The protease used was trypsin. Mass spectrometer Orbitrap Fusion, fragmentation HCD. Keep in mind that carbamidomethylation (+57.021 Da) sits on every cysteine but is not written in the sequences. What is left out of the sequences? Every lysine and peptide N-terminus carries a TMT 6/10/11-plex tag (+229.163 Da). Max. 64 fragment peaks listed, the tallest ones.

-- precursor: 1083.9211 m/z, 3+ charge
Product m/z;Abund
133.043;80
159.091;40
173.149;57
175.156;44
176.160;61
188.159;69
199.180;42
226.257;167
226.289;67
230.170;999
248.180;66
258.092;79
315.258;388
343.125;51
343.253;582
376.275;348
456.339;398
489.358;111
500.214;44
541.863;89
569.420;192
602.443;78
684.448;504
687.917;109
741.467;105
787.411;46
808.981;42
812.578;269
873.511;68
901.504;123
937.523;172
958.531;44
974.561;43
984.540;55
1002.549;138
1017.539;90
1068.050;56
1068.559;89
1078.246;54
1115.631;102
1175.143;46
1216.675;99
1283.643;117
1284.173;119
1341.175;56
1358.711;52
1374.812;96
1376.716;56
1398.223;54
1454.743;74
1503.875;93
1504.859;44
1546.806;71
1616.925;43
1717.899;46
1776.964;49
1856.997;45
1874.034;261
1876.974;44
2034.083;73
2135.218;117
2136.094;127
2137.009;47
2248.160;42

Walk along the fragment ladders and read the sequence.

The precursor ion (m/z 1083.9211, charge 3+) has a neutral mass of 3248.741 Da.

From the C-terminus, the y series, with water plus one proton (19.018) as its origin:
y1 376.275: +357.257 = K(+229.16)
y2 489.358: +113.083 = L/I
y3 602.443: +113.085 = L/I
y5 812.578: +210.135 = a gap (could be L/I + P, in either order)
y? 1374.812: +562.234 = a gap (residues unknown)
y? 1776.964: +402.152 = a gap (residues unknown)
y? 1874.034: +97.070 = P
y? 2034.083: +160.049 = C(+57.02)
From: last y ion; to: whole peptide (MH+); difference: 1215.67 = a gap (residues unknown)

b series, reading in from the N-terminus, initial value a proton (1.007):
b1 343.253: +342.246 = L/I with the terminal +229.16
b2 456.339: +113.086 = L/I
b3 569.420: +113.081 = L/I
b4 684.448: +115.028 = D
b5 741.467: +57.019 = G
b6 901.504: +160.037 = C(+57.02)
b7 1002.549: +101.045 = T
b8 1115.631: +113.082 = L/I
b9 1216.675: +101.044 = T
b10 1376.716: +160.041 = C(+57.02)

That gives LLLDGCTLTCP[402.152][562.234][210.135]LLK; these steps do not settle the rest. Any L could be I.

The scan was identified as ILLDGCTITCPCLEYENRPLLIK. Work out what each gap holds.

Gap 402.152 -> C(+57.02)LE (402.157)
Gap 562.234 -> YENR (562.250)
Gap 210.135 -> PL (210.137)
Total: 3248.738 Da calculated, 3248.741 Da from the precursor.

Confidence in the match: 0.99
Annotation:
* 133.04 = immonium C(cam)
* 230.17 = intact tag
* 258.09 = int(CP)
* 315.26 = a1
* 343.25 = b1
* 376.28 = y1
* 456.34 = b2
* 489.36 = y2
* 500.21 = int(PCLE)
* 541.86 = y7^2
* 569.42 = b3
* 602.44 = y3
* 684.45 = b4
* 687.92 = y9^2
* 741.47 = b5
* 808.98 = y11^2
* 812.58 = y5
* 901.50 = b6
* 937.52 = y13^2
* 984.54 = b7-H2O
* 1002.55 = b7
* 1017.54 = y14^2
* 1068.05 = y15^2
* 1068.56 = y15^2 isotope
* 1078.25 = precursor-NH3^3
* 1115.63 = b8
* 1175.14 = y17^2
* 1216.68 = b9
* 1283.64 = y19^2
* 1341.18 = y20^2
* 1358.71 = b10-H2O
* 1374.81 = y9
* 1376.72 = b10
* 1503.88 = y10
* 1776.96 = y12
* 1857.00 = y13-NH3
* 1874.03 = y13
* 2034.08 = y14